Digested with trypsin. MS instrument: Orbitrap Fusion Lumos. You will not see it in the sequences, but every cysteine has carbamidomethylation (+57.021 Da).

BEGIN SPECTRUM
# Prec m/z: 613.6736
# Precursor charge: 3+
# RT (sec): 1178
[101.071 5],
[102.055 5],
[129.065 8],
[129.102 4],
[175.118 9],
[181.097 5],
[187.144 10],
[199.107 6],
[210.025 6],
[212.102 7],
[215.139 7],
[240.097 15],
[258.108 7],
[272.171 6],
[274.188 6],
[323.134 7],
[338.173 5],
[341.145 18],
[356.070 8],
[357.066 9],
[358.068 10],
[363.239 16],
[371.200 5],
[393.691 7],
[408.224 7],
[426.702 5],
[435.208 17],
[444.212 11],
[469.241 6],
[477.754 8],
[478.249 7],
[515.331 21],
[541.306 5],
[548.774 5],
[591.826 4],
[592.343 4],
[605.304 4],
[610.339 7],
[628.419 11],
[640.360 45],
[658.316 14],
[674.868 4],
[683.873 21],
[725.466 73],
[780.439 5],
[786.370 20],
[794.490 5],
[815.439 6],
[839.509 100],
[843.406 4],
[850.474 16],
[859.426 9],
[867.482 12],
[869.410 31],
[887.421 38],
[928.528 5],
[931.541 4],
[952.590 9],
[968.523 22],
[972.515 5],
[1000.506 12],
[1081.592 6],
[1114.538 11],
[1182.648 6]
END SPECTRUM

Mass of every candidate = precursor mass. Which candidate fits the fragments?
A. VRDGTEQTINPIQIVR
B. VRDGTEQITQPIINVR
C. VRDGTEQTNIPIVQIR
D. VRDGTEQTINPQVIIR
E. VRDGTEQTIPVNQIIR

Option A, VRDGTEQTINPIQIVR.

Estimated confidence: 99%
Annotation: y1 at 175.118, y2 at 274.188, y4 at 515.331, y5 at 628.419, y6 at 725.466, y6^2 at 363.239, y7 at 839.509, y8 at 952.590, b3 at 371.200, b6 at 658.316, b7 at 786.370, b7^2 at 393.691, b8 at 887.421, b8^2 at 444.212, b9 at 1000.506, b10 at 1114.538, b8-H2O at 869.410, b8-H2O^2 at 435.208, b10-H2O^2 at 548.774, a8 at 859.426, a9 at 972.515, int. TI-CO at 187.144, int. NP at 212.102, int. TI at 215.139, int. EQ-H2O at 240.097, int. EQ at 258.108, imm Q at 101.071, imm E at 102.055